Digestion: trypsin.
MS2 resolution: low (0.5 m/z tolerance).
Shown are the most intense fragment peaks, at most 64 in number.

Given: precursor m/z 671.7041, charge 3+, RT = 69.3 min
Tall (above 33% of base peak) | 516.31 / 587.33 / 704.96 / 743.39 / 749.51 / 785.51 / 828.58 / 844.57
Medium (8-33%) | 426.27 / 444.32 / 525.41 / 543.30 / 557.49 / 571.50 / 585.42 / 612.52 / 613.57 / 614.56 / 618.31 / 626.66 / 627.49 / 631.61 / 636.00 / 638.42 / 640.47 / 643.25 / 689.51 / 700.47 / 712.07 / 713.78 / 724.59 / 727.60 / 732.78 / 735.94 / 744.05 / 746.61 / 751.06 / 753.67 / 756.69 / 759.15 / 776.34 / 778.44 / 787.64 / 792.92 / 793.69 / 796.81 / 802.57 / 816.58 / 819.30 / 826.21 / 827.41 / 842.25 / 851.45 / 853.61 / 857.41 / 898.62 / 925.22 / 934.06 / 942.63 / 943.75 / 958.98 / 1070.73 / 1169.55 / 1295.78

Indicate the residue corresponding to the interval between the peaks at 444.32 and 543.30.
The gap is 98.98, which matches valine (V), residue mass 99.07.

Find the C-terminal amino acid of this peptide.
K, that is, lysine.

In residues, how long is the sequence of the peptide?
It contains 23 residues.

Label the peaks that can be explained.
516.31 y5
587.33 y6 +A
700.47 y7 +I
787.64 y8 +S
844.57 y9 +G
636.00 y15(2+)
735.94 y17(2+) +LS
785.51 y18(2+) +V
444.32 b5
543.30 b6 +V
743.39 b8 +LS
585.42 b14(2+)
749.51 b18(2+)
842.25 b20(2+) +GQ
898.62 b21(2+) +I
426.27 b5-18
638.42 b7-18
704.96 b17-18(2+)
925.22 b22-18(2+)
934.06 b22(2+) or y21-18(2+)

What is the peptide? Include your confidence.
AGDTVVLSGAAGAVGSIAGQIAK
How sure: near certain, 99%

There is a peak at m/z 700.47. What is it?
m/z 700.47 = y7; the last 7 residues (IAGQIAK), charge 1+.

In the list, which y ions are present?
y5, y6, y7, y8, y9, y15, y17 and y18.

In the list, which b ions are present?
b5, b6, b8, b14, b18, b20 and b21.

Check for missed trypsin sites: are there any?
The peptide contains none.